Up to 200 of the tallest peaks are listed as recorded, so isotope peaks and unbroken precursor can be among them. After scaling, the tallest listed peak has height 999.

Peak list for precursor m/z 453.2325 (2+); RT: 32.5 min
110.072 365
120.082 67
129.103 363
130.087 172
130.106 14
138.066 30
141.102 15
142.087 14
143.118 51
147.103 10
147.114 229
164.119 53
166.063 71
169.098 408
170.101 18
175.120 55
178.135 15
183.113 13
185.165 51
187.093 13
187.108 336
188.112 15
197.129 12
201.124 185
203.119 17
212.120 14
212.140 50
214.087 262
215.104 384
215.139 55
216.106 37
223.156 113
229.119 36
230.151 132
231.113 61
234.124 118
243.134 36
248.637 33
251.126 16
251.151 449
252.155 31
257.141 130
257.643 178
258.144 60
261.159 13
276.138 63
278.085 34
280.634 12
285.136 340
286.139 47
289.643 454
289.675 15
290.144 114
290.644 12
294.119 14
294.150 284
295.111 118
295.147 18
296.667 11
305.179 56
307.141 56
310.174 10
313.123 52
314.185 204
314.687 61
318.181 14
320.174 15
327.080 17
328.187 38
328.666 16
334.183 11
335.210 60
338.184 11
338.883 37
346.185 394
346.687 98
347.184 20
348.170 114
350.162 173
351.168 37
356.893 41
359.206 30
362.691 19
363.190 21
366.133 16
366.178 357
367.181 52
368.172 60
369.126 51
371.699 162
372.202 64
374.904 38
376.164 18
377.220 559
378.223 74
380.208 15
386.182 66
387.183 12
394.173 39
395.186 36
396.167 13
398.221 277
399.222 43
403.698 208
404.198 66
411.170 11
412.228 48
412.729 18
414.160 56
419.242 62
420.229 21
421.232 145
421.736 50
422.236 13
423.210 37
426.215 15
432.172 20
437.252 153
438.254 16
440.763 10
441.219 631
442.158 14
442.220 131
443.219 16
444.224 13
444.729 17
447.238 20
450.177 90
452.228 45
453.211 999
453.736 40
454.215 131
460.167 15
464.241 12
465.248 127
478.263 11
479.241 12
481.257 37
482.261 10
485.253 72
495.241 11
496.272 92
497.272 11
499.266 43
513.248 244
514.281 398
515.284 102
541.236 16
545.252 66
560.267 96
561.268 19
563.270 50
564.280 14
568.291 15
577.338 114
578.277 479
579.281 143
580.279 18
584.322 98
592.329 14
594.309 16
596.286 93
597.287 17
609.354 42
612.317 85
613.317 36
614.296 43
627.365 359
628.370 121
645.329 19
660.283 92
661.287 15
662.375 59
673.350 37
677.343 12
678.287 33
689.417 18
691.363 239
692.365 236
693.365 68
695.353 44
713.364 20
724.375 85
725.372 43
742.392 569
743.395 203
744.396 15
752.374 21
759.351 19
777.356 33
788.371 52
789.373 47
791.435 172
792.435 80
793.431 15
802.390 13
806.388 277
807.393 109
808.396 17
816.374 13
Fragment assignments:
110.072 Imm-H
120.082 Imm-F
129.103 y1-H2O
130.087 y1-NH3
130.106 y1-H2O+i
147.114 y1
187.108 a2
188.112 a2+i
215.104 b2
216.106 b2+i
230.151 y2-CH4SO
257.643 y4-CH4SO(2+)
258.144 y4-CH4SO(2+)+i
276.138 y2-H2O
289.643 y4(2+)
290.144 y4(2+)+i
290.644 y4(2+)+2i
294.150 y2
310.174 b3-H2O
314.185 y5-CH4SO(2+)
314.687 y5-CH4SO(2+)+i
328.187 b3
346.185 y5(2+)
346.687 y5(2+)+i
366.178 internal DLH
367.181 internal DLH+i
371.699 y6-CH4SO(2+)
372.202 y6-CH4SO(2+)+i
377.220 y3-CH4SO
378.223 y3-CH4SO+i
395.186 y6-NH3(2+)
398.221 internal LHF
399.222 internal LHF+i
403.698 y6(2+)
404.198 y6(2+)+i
421.232 prec-CH4SO(2+)
421.736 prec-CH4SO(2+)+i
422.236 prec-CH4SO(2+)+2i
423.210 y3-H2O
432.172 internal HFM(ox)
437.252 a4
438.254 a4+i
441.219 y3
442.220 y3+i
443.219 y3+2i
447.238 b4-H2O
465.248 b4
513.248 internal DLHF
514.281 y4-CH4SO
515.284 y4-CH4SO+i
560.267 y4-H2O
561.268 y4-H2O+i
578.277 y4
579.281 y4+i
584.322 a5
594.309 b5-H2O
612.317 b5
613.317 b5+i
627.365 y5-CH4SO
628.370 y5-CH4SO+i
691.363 y5
695.353 b6-CH4SO
742.392 y6-CH4SO
743.395 y6-CH4SO+i
744.396 y6-CH4SO+2i
759.351 b6
806.388 y6
807.393 y6+i
808.396 y6+2i
Sequence: VDLHFM(ox)K
Confidence: 0.99
Modifications: oxidation on M6
Chemical formula: C41H64N10O11S
Intensity explained: 59%
Order not shown by the fragments: none

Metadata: Taxon: Homo sapiens. The spectra were recorded with HCD fragmentation.